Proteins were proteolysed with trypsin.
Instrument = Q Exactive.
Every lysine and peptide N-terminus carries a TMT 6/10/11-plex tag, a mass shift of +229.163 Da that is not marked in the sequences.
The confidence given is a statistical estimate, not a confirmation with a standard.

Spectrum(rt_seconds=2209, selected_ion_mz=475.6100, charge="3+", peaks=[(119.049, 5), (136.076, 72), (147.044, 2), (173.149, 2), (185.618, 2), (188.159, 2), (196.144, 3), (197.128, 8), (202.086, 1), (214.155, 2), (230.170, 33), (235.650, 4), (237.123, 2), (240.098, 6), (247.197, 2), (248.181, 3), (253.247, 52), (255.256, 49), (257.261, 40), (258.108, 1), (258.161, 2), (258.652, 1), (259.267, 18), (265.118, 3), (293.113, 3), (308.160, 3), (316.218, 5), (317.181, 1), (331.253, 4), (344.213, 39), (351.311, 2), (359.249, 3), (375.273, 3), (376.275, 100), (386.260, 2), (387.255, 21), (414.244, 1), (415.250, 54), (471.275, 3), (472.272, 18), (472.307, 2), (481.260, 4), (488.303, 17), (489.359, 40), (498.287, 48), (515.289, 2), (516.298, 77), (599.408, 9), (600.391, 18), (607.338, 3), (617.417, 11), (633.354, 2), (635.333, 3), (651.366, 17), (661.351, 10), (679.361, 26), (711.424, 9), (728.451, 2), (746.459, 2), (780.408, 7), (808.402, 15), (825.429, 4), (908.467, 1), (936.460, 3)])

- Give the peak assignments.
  {"Imm-Y": 136.076, "cleaved tag": 230.170, "TY-CO internal": 237.123, "EQ-H2O internal": 240.098, "EQ internal": 258.108, "TY internal": 265.118, "YE internal": 293.113, "a1": 316.218, "b1": 344.213, "y1-NH3": 359.249, "y1": 376.275, "a2": 387.255, "b2": 415.250, "a3": 488.303, "y2": 489.359, "b3-H2O": 498.287, "b3": 516.298, "y3-H2O": 599.408, "y3-NH3": 600.391, "y3": 617.417, "a4": 651.366, "b4-H2O": 661.351, "b4": 679.361, "y4-H2O": 728.451, "y4": 746.459, "a5": 780.408, "b5": 808.402, "a6": 908.467, "b6": 936.460}

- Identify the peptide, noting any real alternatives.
  1. NATYEQIK - 99%

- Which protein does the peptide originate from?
  glyceraldehyde-3-phosphate dehydrogenase (phosphorylating) (GapC1, A0A1S6R6N4), residues 154 to 161 (other genes whose proteins hold it: 3).